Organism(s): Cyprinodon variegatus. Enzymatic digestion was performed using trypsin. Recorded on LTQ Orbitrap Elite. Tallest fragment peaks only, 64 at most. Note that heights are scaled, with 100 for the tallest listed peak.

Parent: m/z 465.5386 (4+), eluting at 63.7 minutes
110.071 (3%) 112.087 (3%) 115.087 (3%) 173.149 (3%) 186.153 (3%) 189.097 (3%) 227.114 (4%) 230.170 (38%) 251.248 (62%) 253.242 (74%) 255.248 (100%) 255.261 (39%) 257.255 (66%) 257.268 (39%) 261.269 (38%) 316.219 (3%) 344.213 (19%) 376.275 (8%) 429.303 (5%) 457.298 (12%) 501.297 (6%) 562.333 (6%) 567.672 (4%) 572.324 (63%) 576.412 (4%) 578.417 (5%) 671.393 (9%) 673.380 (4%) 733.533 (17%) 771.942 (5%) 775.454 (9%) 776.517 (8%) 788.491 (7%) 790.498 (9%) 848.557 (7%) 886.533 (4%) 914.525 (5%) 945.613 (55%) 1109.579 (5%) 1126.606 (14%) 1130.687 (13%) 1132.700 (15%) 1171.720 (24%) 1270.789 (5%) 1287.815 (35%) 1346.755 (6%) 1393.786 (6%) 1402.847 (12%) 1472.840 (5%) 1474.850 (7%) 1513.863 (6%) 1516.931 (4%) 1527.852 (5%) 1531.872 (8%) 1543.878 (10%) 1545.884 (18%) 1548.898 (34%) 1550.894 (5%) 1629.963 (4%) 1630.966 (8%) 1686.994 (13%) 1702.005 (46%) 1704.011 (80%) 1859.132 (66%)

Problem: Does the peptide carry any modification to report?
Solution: Modified: yes (a TMT 6/10/11-plex tag on the N-terminus, a TMT 6/10/11-plex tag on K9 and a TMT 6/10/11-plex tag on K10).

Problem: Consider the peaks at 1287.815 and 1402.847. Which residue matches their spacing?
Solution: Observed difference: 115.032. Matching residue: aspartate (D). Residue mass: 115.027.

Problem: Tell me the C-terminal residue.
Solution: Lysine, K.

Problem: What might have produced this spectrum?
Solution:
1) [TMT6plex]-NLDVSRPDK[TMT6plex]K[TMT6plex] (99%)

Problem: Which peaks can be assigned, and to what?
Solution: 376.275 [y(1)], 733.533 [y(2)], 848.557 [y(3)], 945.613 [y(4)], 1287.815 [y(7)], 1402.847 [y(8)], 344.213 [b(1)], 457.298 [b(2)], 572.324 [b(3)], 671.393 [b(4)], 914.525 [b(6)], 1126.606 [b(8)], 1171.720 [y(6)-NH3], 1270.789 [y(7)-NH3], 1109.579 [b(8)-NH3], 316.219 [a(1)], 429.303 [a(2)], 886.533 [a(6)], 1859.132 [prec], 112.087 [immonium R-NH3], 230.170 [cleaved tag]

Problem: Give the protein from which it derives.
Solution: Dolichyl-diphosphooligosaccharide--protein glycosyltransferase subunit STT3A (A0A3Q2CYJ2), residues 432 to 441; it is shared, with other genes numbering 1.

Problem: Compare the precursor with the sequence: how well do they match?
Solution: That is an error of +0.4 ppm, since the calculated m/z is 465.5384.

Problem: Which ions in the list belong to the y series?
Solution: y1, y2, y3, y4, y7 and y8.

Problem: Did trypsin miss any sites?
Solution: Total missed: 1 (after K9).